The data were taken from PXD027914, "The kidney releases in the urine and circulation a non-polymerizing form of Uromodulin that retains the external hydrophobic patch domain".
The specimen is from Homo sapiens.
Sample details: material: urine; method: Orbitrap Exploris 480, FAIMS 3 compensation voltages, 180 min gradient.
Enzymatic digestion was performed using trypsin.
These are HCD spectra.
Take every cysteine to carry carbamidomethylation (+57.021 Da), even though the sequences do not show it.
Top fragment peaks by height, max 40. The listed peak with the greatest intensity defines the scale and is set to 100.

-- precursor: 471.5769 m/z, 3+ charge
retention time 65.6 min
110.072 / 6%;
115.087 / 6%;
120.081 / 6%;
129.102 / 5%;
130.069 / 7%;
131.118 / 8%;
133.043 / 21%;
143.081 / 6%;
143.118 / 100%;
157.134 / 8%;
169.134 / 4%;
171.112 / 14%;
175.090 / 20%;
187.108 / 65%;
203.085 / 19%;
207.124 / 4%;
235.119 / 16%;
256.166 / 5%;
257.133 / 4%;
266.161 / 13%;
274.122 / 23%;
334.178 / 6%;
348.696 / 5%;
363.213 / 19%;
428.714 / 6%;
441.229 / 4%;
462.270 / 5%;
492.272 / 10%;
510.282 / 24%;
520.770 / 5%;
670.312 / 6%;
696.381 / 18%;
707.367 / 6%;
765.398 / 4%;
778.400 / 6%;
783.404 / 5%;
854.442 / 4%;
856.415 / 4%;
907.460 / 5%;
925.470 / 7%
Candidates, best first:
#1 GLMAALCPHKFPA: 0.99
Modified residues: only the fixed ones | Mass error: -1.1 ppm | Bonds covered: 7 of 12 | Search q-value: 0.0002 | Order not shown by the fragments: G1-L2, M3-A4, A5-L6, P8-H9, P12-A13
Peak annotations: 143.118 a_2; 187.108 y_2; 510.282 int PHKF; 274.122 int LC; 133.043 imm(C(cam)); 175.090 int MA-28; 363.213 int PHK; 203.085 int MA; 696.381 y_6; 235.119 int PH; 171.112 b_2; 266.161 int HK; 110.072 imm(H); 334.178 y_3; 120.081 imm(F); 143.081 int AA; 428.714 y_7^2; 115.087 int AA-28; 256.166 int AAL; 520.770 y_9^2; 348.696 y_6^2; 462.270 y_4; 207.124 int PH-28; 856.415 y_7